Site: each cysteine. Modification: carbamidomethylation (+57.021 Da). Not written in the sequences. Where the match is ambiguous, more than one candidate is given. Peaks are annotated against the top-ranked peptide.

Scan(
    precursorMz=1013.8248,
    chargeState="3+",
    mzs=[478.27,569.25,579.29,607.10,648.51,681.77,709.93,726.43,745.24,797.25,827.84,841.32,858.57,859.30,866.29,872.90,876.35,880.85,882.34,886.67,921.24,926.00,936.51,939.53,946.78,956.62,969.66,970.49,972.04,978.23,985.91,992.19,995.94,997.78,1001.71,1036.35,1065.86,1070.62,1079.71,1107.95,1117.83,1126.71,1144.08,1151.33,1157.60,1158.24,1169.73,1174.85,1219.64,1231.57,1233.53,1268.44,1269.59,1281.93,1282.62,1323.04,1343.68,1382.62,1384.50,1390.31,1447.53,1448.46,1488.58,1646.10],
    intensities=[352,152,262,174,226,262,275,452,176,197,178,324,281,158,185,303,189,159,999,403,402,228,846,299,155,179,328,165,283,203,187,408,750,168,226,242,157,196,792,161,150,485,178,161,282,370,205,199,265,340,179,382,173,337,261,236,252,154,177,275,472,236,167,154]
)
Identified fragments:
y4	478.27
y5	579.29
y6	726.43
y8	882.34
y9	969.66
y11	1169.73
y12	1268.44
y16^2	872.90
y26^2	1384.50
b5	569.25
b12^2	648.51
b16^2	886.67
b19^2	1036.35
b20^2	1079.71
b21^2	1107.95
b22^2	1157.60
b23^2	1231.57
b24^2	1281.93
b26^2	1382.62
b27^2	1447.53
b20-H2O^2	1070.62
y9 M+1	970.49
y12 M+1	1269.59
Interpretation: RDPAEIPWSDAGVDYVVEASGVFTTTEK (0.99)
Mods: none
Elemental formula: C135H203N33O47
Precursor error: +0.5 ppm
Bonds covered: 13 of 27
Protein: Glyceraldehyde-3-phosphate dehydrogenase (KP509_08G060200, A0A8T2U630)
Position in protein: 172-199
Taxon: Ceratopteris richardii
Residues whose order the peaks leave open: R1-D2, P3-E5, I6-G12, V13-V16, E18-A19

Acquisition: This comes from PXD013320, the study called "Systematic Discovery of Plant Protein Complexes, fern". Source organism: Ceratopteris richardii. The sample: run type: fraction series; material: frond extract; extract: native extract, size exclusion chromatography. The protein sample was treated with trypsin for digestion. Instrument of acquisition: Orbitrap Fusion. MS2 resolution: low (0.5 m/z tolerance).